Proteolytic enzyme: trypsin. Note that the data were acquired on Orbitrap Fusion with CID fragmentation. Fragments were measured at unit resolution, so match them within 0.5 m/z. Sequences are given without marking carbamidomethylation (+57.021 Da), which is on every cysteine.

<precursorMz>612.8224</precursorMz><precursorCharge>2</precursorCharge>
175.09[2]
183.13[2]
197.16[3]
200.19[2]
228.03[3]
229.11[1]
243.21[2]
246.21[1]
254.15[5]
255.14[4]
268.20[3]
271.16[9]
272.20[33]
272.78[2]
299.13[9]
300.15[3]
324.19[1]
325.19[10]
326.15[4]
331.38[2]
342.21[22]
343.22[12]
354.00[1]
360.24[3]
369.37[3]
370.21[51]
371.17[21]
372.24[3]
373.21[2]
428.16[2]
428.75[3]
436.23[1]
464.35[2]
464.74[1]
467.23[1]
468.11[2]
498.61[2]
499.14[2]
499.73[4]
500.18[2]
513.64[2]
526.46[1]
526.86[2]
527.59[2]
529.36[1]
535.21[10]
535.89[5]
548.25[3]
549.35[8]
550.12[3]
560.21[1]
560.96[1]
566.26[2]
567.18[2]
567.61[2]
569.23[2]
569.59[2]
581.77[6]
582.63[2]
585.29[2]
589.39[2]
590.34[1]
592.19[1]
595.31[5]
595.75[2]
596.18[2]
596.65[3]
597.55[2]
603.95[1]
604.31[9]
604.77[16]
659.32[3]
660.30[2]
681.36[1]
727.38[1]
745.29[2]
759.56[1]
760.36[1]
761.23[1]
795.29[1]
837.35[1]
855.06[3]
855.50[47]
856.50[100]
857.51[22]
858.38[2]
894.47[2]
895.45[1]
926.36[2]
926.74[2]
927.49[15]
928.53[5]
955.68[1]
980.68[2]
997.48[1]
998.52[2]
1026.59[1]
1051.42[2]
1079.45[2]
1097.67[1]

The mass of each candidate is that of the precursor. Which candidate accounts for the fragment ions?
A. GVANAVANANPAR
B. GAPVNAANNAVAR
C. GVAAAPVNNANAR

C
Matching the b and y ions to the spectrum gives 8 for A, 5 for B and 15 for C.

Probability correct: 99%
Peaks accounted for: y1 = 175.09, y3 = 360.24, y6 = 659.32, y8 = 855.50, y11^2 = 535.21, b4 = 299.13, b5 = 370.21, b7 = 566.26, b7-H2O = 548.25, a4 = 271.16, a5 or y3-H2O = 342.21, precursor-NH3^2 = 604.77